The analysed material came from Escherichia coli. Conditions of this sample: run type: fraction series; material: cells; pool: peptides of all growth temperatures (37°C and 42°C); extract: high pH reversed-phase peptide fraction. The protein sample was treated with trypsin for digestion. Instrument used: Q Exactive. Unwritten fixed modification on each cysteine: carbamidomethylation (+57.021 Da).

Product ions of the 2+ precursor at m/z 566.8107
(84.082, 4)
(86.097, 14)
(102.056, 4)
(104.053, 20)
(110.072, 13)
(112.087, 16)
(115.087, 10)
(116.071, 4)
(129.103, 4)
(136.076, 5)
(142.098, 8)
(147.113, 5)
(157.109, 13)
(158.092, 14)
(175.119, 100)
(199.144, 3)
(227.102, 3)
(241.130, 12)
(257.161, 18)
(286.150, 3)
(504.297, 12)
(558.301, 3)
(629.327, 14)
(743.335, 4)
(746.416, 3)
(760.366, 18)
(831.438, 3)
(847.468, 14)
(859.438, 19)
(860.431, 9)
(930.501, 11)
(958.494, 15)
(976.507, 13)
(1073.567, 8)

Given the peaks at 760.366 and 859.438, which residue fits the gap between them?
A difference of 99.072 is observed; it matches valine (V), residue mass 99.068.

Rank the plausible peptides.
RETLEMVVR, 99%

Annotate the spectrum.
ion	m/z
imm(L/I)	86.097
imm(E)	102.056
imm(M)	104.053
imm(R-17)	112.087
y1-18	157.109
y1-17	158.092
y1	175.119
VV internal	199.144
y2-17	257.161
b2	286.150
y4	504.297
parent-17^2	558.301
b5	629.327
b6-17	743.335
y6	746.416
b6	760.366
a7	831.438
y7	847.468
b7	859.438
a8	930.501
b8	958.494
y8	976.507

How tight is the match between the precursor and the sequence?
Calculation gives m/z 566.8108, hence an error of -0.2 ppm.

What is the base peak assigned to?
m/z 175.119, ion y1, the last residue (R), charge 1+.

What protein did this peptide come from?
D-amino acid dehydrogenase (dadA, P0A6J7), residues 328 to 336.